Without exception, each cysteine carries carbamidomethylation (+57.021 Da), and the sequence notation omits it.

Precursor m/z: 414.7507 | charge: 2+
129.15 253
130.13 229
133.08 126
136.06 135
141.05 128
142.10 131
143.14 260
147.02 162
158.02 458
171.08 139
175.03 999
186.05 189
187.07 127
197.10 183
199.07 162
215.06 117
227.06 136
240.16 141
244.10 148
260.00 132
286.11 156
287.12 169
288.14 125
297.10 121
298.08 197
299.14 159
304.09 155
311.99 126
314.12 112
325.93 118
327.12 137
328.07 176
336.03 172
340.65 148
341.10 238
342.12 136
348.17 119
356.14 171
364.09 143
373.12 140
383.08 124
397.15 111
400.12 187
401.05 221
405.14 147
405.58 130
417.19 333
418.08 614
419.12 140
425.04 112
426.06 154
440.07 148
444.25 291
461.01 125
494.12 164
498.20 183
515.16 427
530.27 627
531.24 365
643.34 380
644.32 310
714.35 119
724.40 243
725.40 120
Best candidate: NALLLER (0.99)
Mods: none | Share of listed intensity explained: 30% | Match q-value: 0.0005 | Protein's organism: Trichodesmium erythraeum | Order not fixed by the main ion series: none
Labelled peaks: 158.02 a2, 175.03 y1, 186.05 b2, 286.11 y2-H2O, 287.12 y2-NH3, 299.14 b3, 304.09 y2, 400.12 y3-NH3, 417.19 y3, 530.27 y4, 643.34 y5, 714.35 y6

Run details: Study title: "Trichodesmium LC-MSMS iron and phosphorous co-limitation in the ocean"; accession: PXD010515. The sample originates from Trichodesmium erythraeum IMS101. Experimental condition: strain: IMS101. Cleavage enzyme: trypsin. Analysis was carried out on Orbitrap Fusion. MS2 resolution: low (0.5 m/z tolerance).